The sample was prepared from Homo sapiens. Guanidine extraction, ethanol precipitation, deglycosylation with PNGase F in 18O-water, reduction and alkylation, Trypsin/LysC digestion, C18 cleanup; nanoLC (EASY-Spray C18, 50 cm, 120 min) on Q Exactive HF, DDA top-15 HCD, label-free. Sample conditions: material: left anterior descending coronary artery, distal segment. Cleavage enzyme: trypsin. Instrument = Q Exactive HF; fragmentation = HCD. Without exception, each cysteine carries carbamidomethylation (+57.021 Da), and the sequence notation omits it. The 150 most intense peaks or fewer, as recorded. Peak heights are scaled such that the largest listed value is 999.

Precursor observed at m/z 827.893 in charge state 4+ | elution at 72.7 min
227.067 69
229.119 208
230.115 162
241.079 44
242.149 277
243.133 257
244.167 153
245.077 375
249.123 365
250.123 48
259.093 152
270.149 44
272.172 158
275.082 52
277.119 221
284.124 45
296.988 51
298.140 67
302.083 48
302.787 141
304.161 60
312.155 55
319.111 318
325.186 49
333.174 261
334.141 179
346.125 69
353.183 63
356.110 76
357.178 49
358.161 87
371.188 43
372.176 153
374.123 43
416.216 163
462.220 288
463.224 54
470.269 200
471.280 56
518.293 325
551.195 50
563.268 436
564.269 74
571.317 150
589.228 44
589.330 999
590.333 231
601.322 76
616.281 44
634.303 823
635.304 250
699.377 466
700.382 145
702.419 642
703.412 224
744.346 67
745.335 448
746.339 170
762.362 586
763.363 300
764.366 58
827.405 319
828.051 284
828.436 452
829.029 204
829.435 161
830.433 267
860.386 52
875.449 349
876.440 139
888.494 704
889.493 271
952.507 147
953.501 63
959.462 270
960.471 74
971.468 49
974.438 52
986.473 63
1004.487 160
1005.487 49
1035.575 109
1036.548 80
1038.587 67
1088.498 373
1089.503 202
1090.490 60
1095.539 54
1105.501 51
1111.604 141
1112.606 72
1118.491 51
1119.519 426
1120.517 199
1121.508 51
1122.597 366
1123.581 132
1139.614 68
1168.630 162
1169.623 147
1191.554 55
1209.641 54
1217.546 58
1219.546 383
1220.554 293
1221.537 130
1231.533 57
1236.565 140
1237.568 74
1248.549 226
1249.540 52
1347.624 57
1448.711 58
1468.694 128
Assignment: RALETQMEEMKTQLEELEDELQATEDAK
Match probability: 0.99
Modified residues: none
Theoretical neutral mass: 3307.5436 Da
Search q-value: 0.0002
From protein: Myosin-11 (MYH11, P35749)
Species: Homo sapiens
Observed mass: 3307.543 Da
Stretches of unproven order: R1-E4, Q13-L17, D26-K28
Peak assignments: 227.067 int. ED-H2O, 230.115 int. TQ, 241.079 int. EE-H2O, 242.149 int. QL, 243.133 int. LE, 245.077 int. ED, 259.093 int. EE, 333.174 y3, 346.125 int. TED, 358.161 int. LED, 372.176 int. LEE, 462.220 y4, 463.224 y4 13C, 470.269 b4, 563.268 y5, 564.269 y5 13C, 571.317 b5, 616.281 y6-H2O, 634.303 y6, 635.304 y6 13C, 699.377 b6, 700.382 b6 13C, 744.346 y7-H2O, 745.335 y7-NH3, 746.339 y7-NH3 13C, 762.362 y7, 763.363 y7 13C, 764.366 y7 13C2, 830.433 b7, 875.449 y8, 959.462 b8, 960.471 b8 13C, 986.473 y9-H2O, 1004.487 y9, 1005.487 y9 13C, 1088.498 b9, 1089.503 b9 13C, 1095.539 b18²⁺, 1119.519 y10, 1120.517 y10 13C, 1191.554 a10, 1217.546 b20²⁺, 1219.546 b10, 1220.554 b10 13C, 1231.533 y11-NH3, 1248.549 y11, 1347.624 b11, 1448.711 b12